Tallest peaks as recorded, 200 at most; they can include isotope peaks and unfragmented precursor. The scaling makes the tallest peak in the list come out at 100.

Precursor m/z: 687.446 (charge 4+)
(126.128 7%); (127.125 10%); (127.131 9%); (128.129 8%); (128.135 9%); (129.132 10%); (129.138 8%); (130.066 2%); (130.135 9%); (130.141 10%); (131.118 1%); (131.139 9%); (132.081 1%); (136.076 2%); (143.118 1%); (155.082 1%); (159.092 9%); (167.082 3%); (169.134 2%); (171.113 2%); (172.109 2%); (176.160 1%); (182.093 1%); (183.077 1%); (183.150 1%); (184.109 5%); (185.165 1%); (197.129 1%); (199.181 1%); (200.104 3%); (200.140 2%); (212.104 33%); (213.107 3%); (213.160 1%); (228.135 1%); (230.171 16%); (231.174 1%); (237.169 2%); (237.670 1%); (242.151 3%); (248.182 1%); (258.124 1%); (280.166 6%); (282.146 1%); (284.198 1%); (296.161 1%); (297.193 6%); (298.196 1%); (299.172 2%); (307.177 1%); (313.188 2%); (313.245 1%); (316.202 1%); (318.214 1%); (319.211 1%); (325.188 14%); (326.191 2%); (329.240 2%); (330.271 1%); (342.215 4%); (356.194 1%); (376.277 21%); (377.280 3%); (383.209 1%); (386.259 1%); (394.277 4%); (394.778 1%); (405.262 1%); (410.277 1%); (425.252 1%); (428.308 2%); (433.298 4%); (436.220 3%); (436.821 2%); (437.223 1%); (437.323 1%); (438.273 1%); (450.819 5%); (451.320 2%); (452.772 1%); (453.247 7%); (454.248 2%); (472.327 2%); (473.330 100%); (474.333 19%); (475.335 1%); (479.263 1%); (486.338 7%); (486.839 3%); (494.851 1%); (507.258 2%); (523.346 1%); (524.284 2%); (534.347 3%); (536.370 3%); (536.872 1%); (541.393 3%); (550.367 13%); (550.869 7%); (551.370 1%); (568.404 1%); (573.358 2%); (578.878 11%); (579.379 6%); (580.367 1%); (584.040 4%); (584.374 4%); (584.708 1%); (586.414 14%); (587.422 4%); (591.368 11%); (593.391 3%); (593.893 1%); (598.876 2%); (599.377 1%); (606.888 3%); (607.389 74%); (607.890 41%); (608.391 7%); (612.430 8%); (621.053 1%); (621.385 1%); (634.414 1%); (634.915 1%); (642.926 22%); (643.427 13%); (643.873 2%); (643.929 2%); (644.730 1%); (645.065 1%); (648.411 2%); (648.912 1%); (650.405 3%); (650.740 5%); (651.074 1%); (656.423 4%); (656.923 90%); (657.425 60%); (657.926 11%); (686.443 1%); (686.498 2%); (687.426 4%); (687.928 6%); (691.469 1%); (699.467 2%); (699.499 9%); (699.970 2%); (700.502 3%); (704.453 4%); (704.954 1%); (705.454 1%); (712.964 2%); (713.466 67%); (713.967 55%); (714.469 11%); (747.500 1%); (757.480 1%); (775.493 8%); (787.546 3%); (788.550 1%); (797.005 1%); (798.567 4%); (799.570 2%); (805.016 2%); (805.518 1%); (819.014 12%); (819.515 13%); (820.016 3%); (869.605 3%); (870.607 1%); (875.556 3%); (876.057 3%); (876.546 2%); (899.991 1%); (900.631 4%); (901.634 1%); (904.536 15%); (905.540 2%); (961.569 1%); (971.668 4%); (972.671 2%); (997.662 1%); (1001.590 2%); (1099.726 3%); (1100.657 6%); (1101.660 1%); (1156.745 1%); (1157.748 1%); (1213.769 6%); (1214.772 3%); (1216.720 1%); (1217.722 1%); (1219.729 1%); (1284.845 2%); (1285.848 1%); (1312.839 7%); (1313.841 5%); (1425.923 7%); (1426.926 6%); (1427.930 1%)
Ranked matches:
#1 (tmt)-K(tmt)VTIAQGGVLPNIQAVLLPK(tmt)	99%
Elemental formula: C119[13C]12H227N28[15N]3O31
Theoretical neutral mass: 2745.7453 Da
Intensity explained: 79%
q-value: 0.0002
Precursor neutral mass: 2745.755 Da
Peptide ends: one end was not made by the enzyme
Peak annotations: y2+ = 473.330; b9++ = 656.923; b8++ = 607.389; b10++ = 713.466; b9++ iso1 = 657.425; b10++ iso1 = 713.967; b8++ iso1 = 607.890; int PN = 212.104; y1+ = 376.277; y2+ iso1 = 474.333; cleaved tag = 230.171; y3+ = 586.414; int LPN = 325.188; b12++ iso1 = 819.515; b6++ = 550.367; b12++ = 819.014; b7++ = 578.878; b9++ iso2 = 657.926; b10++ iso2 = 714.469; tag reporter = 130.141; tag reporter = 129.132; tag reporter = 127.125; tag reporter = 131.139; tag reporter = 130.135; y4+ = 699.499; tag reporter = 127.131; tag reporter = 128.135; tag reporter = 128.129; tag reporter = 129.138; int PNIQ = 453.247; b5++ = 486.338; b6++ iso1 = 550.869; b9+ = 1312.839; b10+ = 1425.923; tag reporter = 126.128; b8++ iso2 = 608.391; b7++ iso1 = 579.379; b8+ = 1213.769; b10+ iso1 = 1426.926; int PN-CO = 184.109; b4++ = 450.819; b9+ iso1 = 1313.841; b5+ = 971.668; b10-H2O++ = 704.453; y3+ iso1 = 587.422; b3++ = 394.277; b4+ = 900.631; y5+ = 798.567; b13++ = 875.556; b12++ iso2 = 820.016; int AQ = 200.104; y4+ iso1 = 700.502; int IQ = 242.151; b13++ iso1 = 876.057; b8+ iso1 = 1214.772; y6+ = 869.605; b6+ = 1099.726; int PN iso1 = 213.107; b5++ iso1 = 486.839; b3+ = 787.546; y1+ iso1 = 377.280; int PNIQA = 524.284; y2++ = 237.169; int QAV = 299.172; int PNIQ iso1 = 454.248; a9+ = 1284.845; b5+ iso1 = 972.671; int LPN iso1 = 326.191; b4++ iso1 = 451.320; b8-NH3++ = 598.876; int AQ-CO = 172.109; int AV = 171.113; int NI-CO = 200.140; b9-NH3++ = 648.411; int IAQ = 313.188; y5+ iso1 = 799.570; int AVL = 284.198; b4+ iso1 = 901.634; int VL-CO = 185.165; int VL = 213.160; y3-H2O+ = 568.404; b10-H2O++ iso2 = 705.454; cleaved tag iso1 = 231.174; b9-NH3++ iso1 = 648.912; b10+ iso2 = 1427.930; b3++ iso1 = 394.778; y6+ iso1 = 870.607; b6++ iso2 = 551.370; int AV-CO = 143.118; b10-H2O++ iso1 = 704.954; int LPNI = 438.273; a9+ iso1 = 1285.848; int NI = 228.135; b7+ = 1156.745; y2+ iso2 = 475.335; int NIQ = 356.194; b8-NH3++ iso1 = 599.377; y2++ iso1 = 237.670; y7+ = 997.662; b7+ iso1 = 1157.748; b3+ iso1 = 788.550

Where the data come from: Biological source: Mus musculus. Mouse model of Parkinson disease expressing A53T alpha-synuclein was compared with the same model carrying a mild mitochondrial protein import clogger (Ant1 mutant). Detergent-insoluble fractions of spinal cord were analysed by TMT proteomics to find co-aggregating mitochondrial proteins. Sample conditions: material: spinal cord, Triton X-100 insoluble fraction; extract: 0.5% Triton X-100 insoluble fraction. Proteolytic enzyme: trypsin. The data come from Orbitrap Fusion Lumos.